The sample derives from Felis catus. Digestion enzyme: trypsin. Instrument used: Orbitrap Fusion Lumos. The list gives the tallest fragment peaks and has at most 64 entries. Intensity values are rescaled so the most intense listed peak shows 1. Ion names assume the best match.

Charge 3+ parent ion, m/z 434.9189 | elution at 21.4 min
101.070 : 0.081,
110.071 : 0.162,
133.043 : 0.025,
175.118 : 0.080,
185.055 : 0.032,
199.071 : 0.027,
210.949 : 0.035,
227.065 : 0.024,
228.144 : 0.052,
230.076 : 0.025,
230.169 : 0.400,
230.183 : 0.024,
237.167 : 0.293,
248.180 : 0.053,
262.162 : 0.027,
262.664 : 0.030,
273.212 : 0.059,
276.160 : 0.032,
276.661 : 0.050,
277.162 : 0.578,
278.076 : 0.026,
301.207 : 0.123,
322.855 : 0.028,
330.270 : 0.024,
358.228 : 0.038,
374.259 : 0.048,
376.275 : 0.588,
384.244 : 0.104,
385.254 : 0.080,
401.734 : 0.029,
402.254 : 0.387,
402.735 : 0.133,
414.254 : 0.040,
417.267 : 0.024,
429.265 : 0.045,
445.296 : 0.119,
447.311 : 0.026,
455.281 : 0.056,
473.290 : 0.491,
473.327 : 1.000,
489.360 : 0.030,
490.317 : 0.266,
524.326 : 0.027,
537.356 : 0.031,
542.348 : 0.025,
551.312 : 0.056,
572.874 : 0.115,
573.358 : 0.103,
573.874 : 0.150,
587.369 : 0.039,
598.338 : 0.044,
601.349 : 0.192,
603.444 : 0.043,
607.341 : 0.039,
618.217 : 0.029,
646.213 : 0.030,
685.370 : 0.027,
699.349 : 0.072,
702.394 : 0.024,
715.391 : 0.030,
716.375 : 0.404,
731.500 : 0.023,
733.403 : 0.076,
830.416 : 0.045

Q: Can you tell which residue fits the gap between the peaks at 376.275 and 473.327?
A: The peaks are 97.052 apart, matching proline (P) with residue mass 97.053.

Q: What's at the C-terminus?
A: That is lysine (K).

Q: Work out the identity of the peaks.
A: 101.070 -> Q immonium | 230.076 -> int. DN | 230.169 -> tag ion | 237.167 -> y2^2 | 273.212 -> a1 | 301.207 -> b1 | 374.259 -> a2 | 376.275 -> y1 | 384.244 -> b2-H2O | 402.254 -> b2 | 445.296 -> a3 | 455.281 -> b3-H2O | 473.290 -> b3 | 473.327 -> y2 | 573.358 -> a4 | 587.369 -> y3 | 601.349 -> b4 | 685.370 -> y4-NH3 | 699.349 -> b5-NH3 | 702.394 -> y4 | 716.375 -> b5 | 830.416 -> b6

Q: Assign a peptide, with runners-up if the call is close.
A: (tmt)-ATAQDNPK(tmt)
Confidence: near certain